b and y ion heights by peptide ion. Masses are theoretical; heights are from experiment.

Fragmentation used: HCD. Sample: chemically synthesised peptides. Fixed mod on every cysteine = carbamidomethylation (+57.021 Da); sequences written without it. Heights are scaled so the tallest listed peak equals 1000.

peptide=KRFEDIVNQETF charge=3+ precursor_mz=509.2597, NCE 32
<pre>
166.09  1000 "y1"
267.13  510 "y2"
281.16  10 "b4^2"
285.20  20 "b2"
338.67  130 "b5^2"
395.22  180 "b6^2"
444.75  130 "b7^2"
501.77  190 "b8^2"
561.31  60 "b4"
565.80  230 "b9^2"
630.32  160 "b10^2"
676.34  310 "b5"
680.85  30 "b11^2"
789.43  240 "b6"
888.49  320 "b7"
1002.54  180 "b8"
1130.60  40 "b9"
1259.64  10 "b10"
</pre>

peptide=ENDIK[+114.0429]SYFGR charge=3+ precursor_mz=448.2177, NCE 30
<pre>
175.12  100 "y1"
190.11  30 "y3^2"
232.14  260 "y2"
244.09  30 "b2"
271.64  30 "y4^2"
359.12  120 "b3"
379.21  950 "y3"
436.22  130 "y6^2"
472.20  20 "b4"
492.77  30 "y7^2"
542.27  430 "y4"
550.28  20 "y8^2"
629.30  1000 "y5"
871.44  60 "y6"
</pre>

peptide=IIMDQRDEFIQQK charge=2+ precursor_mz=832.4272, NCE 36
<pre>
147.11  350 "y1"
227.18  420 "b2"
275.17  230 "y2"
358.22  30 "b3"
403.23  120 "y3"
501.24  100 "b8^2"
516.31  100 "y4"
596.31  180 "y9^2"
663.38  40 "y5"
757.40  100 "b6"
775.89  20 "y12^2"
872.43  250 "b7"
1001.47  810 "b8"
1063.55  100 "y8"
1148.54  1000 "b9"
1191.61  200 "y9"
1261.62  530 "b10"
1306.64  70 "y10"
1389.68  320 "b11"
1437.68  210 "y11"
1517.74  60 "b12"
</pre>

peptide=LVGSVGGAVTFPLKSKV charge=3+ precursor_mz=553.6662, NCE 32
<pre>
118.09  30 "y1"
213.16  890 "b2"
246.18  140 "y2"
270.18  130 "b3"
333.21  260 "y3"
336.23  190 "y6^2"
357.21  120 "b4"
409.76  60 "y7^2"
456.28  20 "b5"
460.28  40 "y8^2"
461.31  270 "y4"
509.82  70 "y9^2"
545.34  40 "y10^2"
570.32  20 "b7"
573.85  80 "y11^2"
574.39  60 "y5"
602.36  420 "y12^2"
641.36  30 "b8"
651.89  180 "y13^2"
671.45  1000 "y6"
695.41  60 "y14^2"
723.92  520 "y15^2"
773.45  120 "y16^2"
818.51  340 "y7"
919.56  560 "y8"
1018.63  250 "y9"
1089.67  80 "y10"
1146.69  130 "y11"
1203.71  310 "y12"
1302.78  20 "y13"
</pre>

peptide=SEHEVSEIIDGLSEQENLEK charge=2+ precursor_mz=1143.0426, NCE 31
<pre>
147.11  80 "y1"
217.08  30 "b2"
276.16  50 "y2"
354.14  470 "b3"
389.24  70 "y3"
483.18  1000 "b4"
503.28  180 "y4"
582.25  700 "b5"
632.33  130 "y5"
669.28  180 "b6"
760.38  130 "y6"
798.33  330 "b7"
889.43  90 "y7"
911.41  390 "b8"
976.46  250 "y8"
1024.49  160 "b9"
1035.01  90 "y18^2"
1089.54  50 "y9"
1139.52  130 "b10"
1146.56  360 "y10"
1196.54  40 "b11"
1261.59  280 "y11"
1309.63  80 "b12"
1374.67  340 "y12"
1487.76  150 "y13"
1525.70  30 "b14"
1616.80  70 "y14"
1703.83  220 "y15"
1802.90  100 "y16"
1931.94  40 "y17"
</pre>

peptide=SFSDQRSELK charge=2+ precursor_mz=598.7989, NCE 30
<pre>
147.11  500 "y1"
235.11  440 "b2"
260.20  590 "y2"
322.14  60 "b3"
380.72  200 "y6^2"
437.17  60 "b4"
438.23  40 "y7^2"
469.20  40 "b8^2"
476.27  60 "y4"
481.75  400 "y8^2"
555.28  250 "y9^2"
632.37  100 "y5"
721.33  50 "b6"
760.43  360 "y6"
808.36  50 "b7"
875.46  180 "y7"
937.40  1000 "b8"
962.49  930 "y8"
1050.49  530 "b9"
</pre>

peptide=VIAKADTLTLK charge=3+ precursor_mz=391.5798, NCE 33
<pre>
147.11  1000 "y1"
213.16  120 "b2"
260.20  420 "y2"
361.24  450 "y3"
445.27  290 "y8^2"
474.33  120 "y4"
480.79  220 "y9^2"
537.33  70 "y10^2"
575.38  210 "y5"
690.40  290 "y6"
699.40  30 "b7"
761.44  840 "y7"
889.54  160 "y8"
960.57  100 "y9"
</pre>